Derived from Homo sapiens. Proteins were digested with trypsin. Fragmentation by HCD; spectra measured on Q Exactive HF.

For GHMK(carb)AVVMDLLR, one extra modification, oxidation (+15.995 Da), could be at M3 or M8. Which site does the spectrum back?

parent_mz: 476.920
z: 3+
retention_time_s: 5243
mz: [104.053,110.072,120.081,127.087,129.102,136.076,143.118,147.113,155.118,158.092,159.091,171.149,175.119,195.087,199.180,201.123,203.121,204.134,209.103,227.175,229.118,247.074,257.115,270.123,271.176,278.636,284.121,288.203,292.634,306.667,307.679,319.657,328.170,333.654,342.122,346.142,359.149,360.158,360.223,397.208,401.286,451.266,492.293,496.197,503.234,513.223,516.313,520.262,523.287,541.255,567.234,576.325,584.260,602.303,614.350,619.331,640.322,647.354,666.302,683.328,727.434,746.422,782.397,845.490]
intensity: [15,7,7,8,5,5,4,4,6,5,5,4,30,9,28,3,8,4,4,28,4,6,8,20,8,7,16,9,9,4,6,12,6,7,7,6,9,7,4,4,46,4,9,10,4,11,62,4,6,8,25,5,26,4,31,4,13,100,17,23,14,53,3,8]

The modified residue is M3: GHM(ox)K(carb)AVVMDLLR. Checked against b5 at 584.260, y5 at 647.354 and y6 at 746.422: M3 fits, no fit for M8.

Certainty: high
Fragment ions:
m/z 104.053: M immonium
m/z 110.072: H immonium
m/z 158.092: y1-NH3
m/z 175.119: y1
m/z 195.087: b2
m/z 199.180: internal LL-CO
m/z 201.123: internal DL-CO
m/z 227.175: internal LL
m/z 229.118: internal DL
m/z 247.074: internal MD
m/z 257.115: b4++
m/z 271.176: y2-NH3
m/z 284.121: b5-NH3++
m/z 288.203: y2
m/z 292.634: b5++
m/z 333.654: b6-NH3++
m/z 342.122: b3
m/z 346.142: internal VMD
m/z 360.158: internal MDL
m/z 401.286: y3
m/z 496.197: b4-NH3
m/z 513.223: b4
m/z 516.313: y4
m/z 520.262: b5-CH4SO
m/z 567.234: b5-NH3
m/z 584.260: b5
m/z 619.331: b6-CH4SO
m/z 647.354: y5
m/z 666.302: b6-NH3
m/z 683.328: b6
m/z 746.422: y6
m/z 782.397: b7
m/z 845.490: y7